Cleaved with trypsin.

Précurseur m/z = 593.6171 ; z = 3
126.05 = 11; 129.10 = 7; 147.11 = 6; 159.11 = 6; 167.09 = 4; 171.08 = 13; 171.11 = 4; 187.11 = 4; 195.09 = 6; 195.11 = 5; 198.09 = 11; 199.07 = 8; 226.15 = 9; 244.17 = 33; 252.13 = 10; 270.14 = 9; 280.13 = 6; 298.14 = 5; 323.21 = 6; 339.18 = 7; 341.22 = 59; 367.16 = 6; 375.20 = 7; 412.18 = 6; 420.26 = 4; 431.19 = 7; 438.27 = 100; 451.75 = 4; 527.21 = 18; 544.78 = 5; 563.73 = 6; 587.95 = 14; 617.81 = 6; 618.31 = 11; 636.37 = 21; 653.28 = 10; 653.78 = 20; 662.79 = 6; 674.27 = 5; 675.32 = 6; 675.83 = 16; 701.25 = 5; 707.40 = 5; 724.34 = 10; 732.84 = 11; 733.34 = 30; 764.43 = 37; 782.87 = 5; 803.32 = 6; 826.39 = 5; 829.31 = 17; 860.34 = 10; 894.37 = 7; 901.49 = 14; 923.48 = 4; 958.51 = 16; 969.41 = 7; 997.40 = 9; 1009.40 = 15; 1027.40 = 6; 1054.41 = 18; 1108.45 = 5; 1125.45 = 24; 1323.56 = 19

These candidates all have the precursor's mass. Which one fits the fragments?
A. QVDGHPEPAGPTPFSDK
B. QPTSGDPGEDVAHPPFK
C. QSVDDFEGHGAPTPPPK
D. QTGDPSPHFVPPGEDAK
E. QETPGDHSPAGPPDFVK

Best fit: C

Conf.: 0.99
Peak labels: 129.10 is y_1-H2O; 147.11 is y_1; 159.11 is int(SV-CO); 167.09 is int(GH-CO); 171.11 is y_3(2+); 187.11 is int(SV); 195.09 is int(GH); 195.11 is int(PP); 198.09 is b_2-H2O; 199.07 is b_2-NH3; 226.15 is y_2-H2O; 244.17 is y_2; 252.13 is int(APT-H2O); 270.14 is int(APT); 298.14 is b_3-NH3; 323.21 is y_3-H2O; 341.22 is y_3; 412.18 is b_4-H2O; 420.26 is y_4-H2O; 438.27 is y_4; 527.21 is b_5-H2O; 587.95 is prec-NH3(3+); 617.81 is y_12(2+); 636.37 is y_6; 674.27 is b_6-H2O; 707.40 is y_7; 732.84 is y_14(2+); 764.43 is y_8; 803.32 is b_7-H2O; 860.34 is b_8-H2O; 901.49 is y_9; 958.51 is y_10; 997.40 is b_9-H2O; 1054.41 is b_10-H2O; 1125.45 is b_11-H2O; 1323.56 is b_13-H2O